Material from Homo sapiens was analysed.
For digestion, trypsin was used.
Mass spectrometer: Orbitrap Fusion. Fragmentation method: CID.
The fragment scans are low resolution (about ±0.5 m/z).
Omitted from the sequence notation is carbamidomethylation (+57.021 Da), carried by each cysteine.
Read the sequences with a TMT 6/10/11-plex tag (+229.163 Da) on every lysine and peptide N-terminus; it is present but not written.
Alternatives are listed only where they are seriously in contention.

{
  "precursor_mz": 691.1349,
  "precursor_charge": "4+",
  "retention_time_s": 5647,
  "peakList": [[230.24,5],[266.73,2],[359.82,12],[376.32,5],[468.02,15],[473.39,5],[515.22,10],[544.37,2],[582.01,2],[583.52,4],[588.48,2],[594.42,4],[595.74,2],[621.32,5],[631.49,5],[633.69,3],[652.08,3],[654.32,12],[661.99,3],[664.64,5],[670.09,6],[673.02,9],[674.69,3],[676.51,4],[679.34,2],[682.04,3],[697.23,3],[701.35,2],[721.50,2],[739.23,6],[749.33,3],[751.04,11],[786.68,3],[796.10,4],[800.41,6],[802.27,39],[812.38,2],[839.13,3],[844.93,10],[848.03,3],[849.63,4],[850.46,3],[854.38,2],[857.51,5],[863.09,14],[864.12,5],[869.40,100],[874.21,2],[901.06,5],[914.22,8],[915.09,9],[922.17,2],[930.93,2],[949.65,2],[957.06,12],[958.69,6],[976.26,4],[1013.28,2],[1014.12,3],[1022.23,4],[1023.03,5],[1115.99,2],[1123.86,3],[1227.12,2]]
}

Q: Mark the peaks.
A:
359.82  y4^2
468.02  y6^2
930.93  y12^2
654.32  y13^3
673.02  b4
802.27  b5
751.04  b9^2
800.41  b10^2
515.22  y2-NH3

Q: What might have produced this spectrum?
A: EGQEEVLKEVVESEGERK 99%

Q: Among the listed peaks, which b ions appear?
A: b4, b5, b9 and b10.

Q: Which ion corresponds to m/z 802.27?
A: m/z 802.27 is due to b5, that is, the first 5 residues (EGQEE), charge 1+.